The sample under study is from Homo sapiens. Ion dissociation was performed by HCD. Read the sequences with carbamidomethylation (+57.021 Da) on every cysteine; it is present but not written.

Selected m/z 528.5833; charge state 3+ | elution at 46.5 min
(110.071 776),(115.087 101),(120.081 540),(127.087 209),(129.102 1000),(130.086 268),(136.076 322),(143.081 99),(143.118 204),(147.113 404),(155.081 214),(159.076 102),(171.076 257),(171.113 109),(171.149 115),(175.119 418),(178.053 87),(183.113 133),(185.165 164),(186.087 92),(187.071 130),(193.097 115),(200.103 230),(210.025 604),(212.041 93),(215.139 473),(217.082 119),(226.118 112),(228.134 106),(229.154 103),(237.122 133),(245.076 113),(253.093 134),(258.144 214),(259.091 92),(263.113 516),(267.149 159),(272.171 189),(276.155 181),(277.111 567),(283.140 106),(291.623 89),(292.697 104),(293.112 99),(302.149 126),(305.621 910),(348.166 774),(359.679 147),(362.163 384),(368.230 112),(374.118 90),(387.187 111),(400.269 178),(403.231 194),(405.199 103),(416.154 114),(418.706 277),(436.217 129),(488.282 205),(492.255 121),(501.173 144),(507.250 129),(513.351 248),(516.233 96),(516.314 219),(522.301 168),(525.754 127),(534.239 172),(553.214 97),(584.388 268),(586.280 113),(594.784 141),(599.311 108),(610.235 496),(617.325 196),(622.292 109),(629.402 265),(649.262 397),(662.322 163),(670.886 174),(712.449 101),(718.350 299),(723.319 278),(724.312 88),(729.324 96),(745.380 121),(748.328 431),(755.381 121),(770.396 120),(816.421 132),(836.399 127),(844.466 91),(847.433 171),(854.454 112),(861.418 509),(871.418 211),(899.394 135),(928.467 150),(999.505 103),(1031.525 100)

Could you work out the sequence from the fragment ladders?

A precursor at m/z 528.5833 with charge 3+ means a neutral mass of 1582.728 Da.

Start at 19.018 (water plus a proton) and follow the y series from the C-terminus:
y1 147.113: +128.095 = K
y2 276.155: +129.042 = E
y3 405.199: +129.044 = E
y4 534.239: +129.040 = E
y5 649.262: +115.023 = D
y6 748.328: +99.066 = V
y7 861.418: +113.090 = L/I
y9 1031.525: +170.107 = a gap that fits A + V, or G + L/I (order open)
Subtract the last y ion from the whole peptide (MH+): 552.21 = an unresolved gap

Series: b; read from: N-terminus; start: a proton (1.007):
b2 253.093: +252.086 = a gap that fits D + H (order open)
b3 416.154: +163.061 = Y
b4 553.214: +137.060 = H
b5 610.235: +57.021 = G
b6 723.319: +113.084 = L/I
b7 836.399: +113.080 = L/I

Partial sequence: {252.086}YHGLLVDEEEK. L stands for leucine or isoleucine, which have the same mass.

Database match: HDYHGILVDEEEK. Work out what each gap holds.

HD accounts for the 252.086 gap (calc. 252.086).
Calculated mass 1582.726 Da; observed 1582.728 Da.

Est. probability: 99%
Ion assignments:
mz,ion
110.071,imm H
129.102,y1-H2O
130.086,y1-NH3
136.076,imm Y
147.113,y1
253.093,b2
258.144,y2-H2O
276.155,y2
277.111,b4^2+
305.621,b5^2+
362.163,b6^2+
374.118,DEE internal
387.187,y3-H2O
405.199,y3
416.154,b3
418.706,b7^2+
516.233,y4-H2O
525.754,b9^2+
534.239,y4
553.214,b4
610.235,b5
649.262,y5
723.319,b6
748.328,y6
836.399,b7
861.418,y7
1031.525,y9